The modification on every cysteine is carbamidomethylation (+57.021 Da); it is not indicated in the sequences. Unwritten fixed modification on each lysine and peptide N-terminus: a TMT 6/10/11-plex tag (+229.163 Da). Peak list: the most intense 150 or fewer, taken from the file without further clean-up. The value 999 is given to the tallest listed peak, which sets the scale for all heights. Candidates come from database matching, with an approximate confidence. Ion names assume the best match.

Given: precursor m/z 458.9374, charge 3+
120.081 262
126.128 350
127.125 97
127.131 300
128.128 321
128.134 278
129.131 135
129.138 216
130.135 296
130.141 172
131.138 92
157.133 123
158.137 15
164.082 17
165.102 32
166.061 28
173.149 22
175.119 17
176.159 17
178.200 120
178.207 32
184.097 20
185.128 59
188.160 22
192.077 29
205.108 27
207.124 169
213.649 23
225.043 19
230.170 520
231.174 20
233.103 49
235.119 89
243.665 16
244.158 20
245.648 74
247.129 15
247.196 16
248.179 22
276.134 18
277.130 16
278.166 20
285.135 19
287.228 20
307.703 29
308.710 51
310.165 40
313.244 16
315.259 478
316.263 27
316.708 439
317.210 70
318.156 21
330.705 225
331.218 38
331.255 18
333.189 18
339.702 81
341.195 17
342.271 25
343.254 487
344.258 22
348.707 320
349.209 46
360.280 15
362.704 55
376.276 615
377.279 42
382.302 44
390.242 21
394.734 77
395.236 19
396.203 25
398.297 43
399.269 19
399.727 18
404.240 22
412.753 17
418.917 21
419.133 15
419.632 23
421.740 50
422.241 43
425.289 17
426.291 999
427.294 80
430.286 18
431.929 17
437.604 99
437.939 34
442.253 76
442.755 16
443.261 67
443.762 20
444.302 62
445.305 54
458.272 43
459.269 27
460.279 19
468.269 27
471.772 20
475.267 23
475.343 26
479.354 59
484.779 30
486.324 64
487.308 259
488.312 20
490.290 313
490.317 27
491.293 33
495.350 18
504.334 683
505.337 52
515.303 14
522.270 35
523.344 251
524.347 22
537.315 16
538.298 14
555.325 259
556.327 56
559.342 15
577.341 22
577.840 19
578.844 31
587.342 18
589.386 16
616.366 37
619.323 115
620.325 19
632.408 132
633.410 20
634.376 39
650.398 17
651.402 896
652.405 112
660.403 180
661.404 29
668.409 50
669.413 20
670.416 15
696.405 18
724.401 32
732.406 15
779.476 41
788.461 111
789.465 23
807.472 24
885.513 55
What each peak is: 376.276 y(1) +K; 504.334 y(2) +Q; 651.402 y(3) +F; 788.461 y(4) +H; 394.734 y(4) 2+; 885.513 y(5) +P; 343.254 b(1) +I; 490.290 b(2) +M[Oxidation]; 587.342 b(3) +P; 724.401 b(4) +H; 362.704 b(4) 2+; 486.324 y(2)-H2O; 487.308 y(2)-NH3; 244.158 y(2)-NH3 2+; 634.376 y(3)-NH3; 426.291 b(2)-CH4SO; 523.344 b(3)-CH4SO; 660.403 b(4)-CH4SO; 807.472 b(5)-CH4SO; 315.259 a(1); 559.342 a(3); 696.405 a(4); 437.604 p-CH4SO 3+; 207.124 internal PH-CO; 235.119 internal PH; 276.134 internal FQ; 285.135 internal HF; 120.081 imm(F); 230.170 cleaved tag; 126.128 tag reporter; 127.125 tag reporter; 127.131 tag reporter; 128.128 tag reporter; 128.134 tag reporter; 129.131 tag reporter; 129.138 tag reporter; 130.135 tag reporter; 130.141 tag reporter; 131.138 tag reporter; 231.174 cleaved tag isotope; 316.263 a(1) isotope; 344.258 b(1) isotope; 377.279 y(1) isotope; 395.236 y(4) 2+ isotope; 427.294 b(2)-CH4SO isotope; 437.939 p-CH4SO 3+ isotope; 488.312 y(2)-NH3 isotope; 491.293 b(2) isotope; 505.337 y(2) isotope; 524.347 b(3)-CH4SO isotope; 652.405 y(3) isotope; 661.404 b(4)-CH4SO isotope; 789.465 y(4) isotope
Proposed sequence: IM[Oxidation]PHFQK (99%)
Modified residues: oxidation on M2; Formula: C58[13C]8H105N13[15N]2O14S; Monoisotopic mass: 1373.7895 Da; Mass error: +0.6 ppm; Bonds covered: 6 of 6; Source protein: Protein disulfide-isomerase A5 (Pdia5, Q921X9); Position in protein: 186-192; Neutral mass: 1373.790 Da; Order taken from the database: none

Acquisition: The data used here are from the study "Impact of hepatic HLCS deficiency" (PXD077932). Species sampled: Mus musculus. Proteins were subjected to digestion with trypsin. The spectra come from Orbitrap Fusion Lumos, and fragmentation was by HCD.